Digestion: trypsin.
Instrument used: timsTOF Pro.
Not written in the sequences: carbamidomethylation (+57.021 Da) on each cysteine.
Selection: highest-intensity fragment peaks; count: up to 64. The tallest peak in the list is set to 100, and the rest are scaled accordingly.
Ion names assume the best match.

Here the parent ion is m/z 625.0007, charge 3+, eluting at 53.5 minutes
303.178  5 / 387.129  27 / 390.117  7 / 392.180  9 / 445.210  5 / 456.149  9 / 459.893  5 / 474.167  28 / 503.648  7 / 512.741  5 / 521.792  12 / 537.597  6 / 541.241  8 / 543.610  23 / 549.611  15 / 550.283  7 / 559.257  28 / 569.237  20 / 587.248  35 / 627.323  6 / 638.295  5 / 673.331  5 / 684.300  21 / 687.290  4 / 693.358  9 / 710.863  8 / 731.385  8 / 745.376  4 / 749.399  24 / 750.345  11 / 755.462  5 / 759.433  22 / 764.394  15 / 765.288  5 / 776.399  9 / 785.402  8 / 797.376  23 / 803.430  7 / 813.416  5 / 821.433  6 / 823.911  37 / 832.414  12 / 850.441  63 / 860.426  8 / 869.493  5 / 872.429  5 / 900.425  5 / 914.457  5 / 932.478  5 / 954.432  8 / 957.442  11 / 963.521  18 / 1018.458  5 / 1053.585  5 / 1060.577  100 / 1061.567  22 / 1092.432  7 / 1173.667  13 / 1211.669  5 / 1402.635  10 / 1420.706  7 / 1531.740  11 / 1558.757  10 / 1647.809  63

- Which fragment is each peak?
  303.18 → y5 2+
749.40 → y7 +GS
850.44 → y8 +T
963.52 → y9 +L
1060.58 → y10 +P
1173.67 → y11 +L
1420.71 → y13 +CS
710.86 → y13 2+
823.91 → y15 2+ +PE
549.61 → y15 3+
813.42 → b7
731.39 → y7-H2O
521.79 → y10-H2O 2+
1531.74 → y14-H2O
387.13 → int PEC
587.25 → int PECSL
684.30 → int PECSLP

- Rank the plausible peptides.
  LLPECSLPLTGSGCIKK
P(correct): 99%